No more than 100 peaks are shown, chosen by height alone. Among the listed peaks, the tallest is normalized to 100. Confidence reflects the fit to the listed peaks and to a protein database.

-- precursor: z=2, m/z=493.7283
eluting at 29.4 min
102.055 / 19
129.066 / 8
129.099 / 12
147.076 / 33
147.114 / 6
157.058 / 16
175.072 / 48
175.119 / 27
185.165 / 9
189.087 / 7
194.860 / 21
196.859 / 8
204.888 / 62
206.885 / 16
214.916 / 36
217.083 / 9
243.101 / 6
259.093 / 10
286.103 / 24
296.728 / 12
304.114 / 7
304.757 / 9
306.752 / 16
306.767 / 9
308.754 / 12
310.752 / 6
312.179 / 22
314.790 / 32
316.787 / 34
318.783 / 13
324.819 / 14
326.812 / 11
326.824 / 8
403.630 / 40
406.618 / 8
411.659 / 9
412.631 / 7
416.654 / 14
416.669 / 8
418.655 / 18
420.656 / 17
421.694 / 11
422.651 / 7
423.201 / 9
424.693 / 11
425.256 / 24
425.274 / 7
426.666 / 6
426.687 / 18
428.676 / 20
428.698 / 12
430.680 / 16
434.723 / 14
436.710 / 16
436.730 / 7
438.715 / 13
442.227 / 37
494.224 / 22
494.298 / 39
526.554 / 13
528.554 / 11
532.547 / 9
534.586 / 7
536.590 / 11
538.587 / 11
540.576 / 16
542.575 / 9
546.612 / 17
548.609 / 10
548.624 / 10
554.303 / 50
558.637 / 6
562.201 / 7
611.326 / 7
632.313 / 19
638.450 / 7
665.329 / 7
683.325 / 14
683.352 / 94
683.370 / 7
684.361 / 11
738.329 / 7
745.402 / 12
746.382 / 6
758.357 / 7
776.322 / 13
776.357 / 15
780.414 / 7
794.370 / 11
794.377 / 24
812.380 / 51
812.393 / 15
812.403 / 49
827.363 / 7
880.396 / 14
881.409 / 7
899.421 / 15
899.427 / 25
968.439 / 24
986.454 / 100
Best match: SSEEELHR
Confidence: 99%
Other contenders: n/a
Precursor error: -4.5 ppm; Matched intensity: 31%; Backbone bonds with an ion: 7 of 7; Neutral mass: 985.442 Da; Residues whose order the peaks leave open: none
What each peak is:
| m/z | ion |
|---|---|
| 986.454 | precursor |
| 683.352 | y5 |
| 554.303 | y4 |
| 175.072 | b2 |
| 147.076 | a2 |
| 175.119 | y1 |
| 425.256 | y3 |
| 794.377 | y6-H2O |
| 286.103 | b3-H2O |
| 312.179 | y2 |
| 102.055 | Imm-E |
| 157.058 | b2-H2O |
| 812.393 | y6 |
| 899.421 | y7 |
| 684.361 | y5 iso1 |
| 304.114 | b3 |
| 665.329 | y5-H2O |
| 562.201 | b5 |

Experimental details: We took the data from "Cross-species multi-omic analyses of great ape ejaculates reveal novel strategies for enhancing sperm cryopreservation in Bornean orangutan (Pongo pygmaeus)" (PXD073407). Organisms in this study: Pan troglodytes and Pongo pygmaeus. Protein digestion was performed with trypsin. These spectra were measured on Orbitrap Fusion.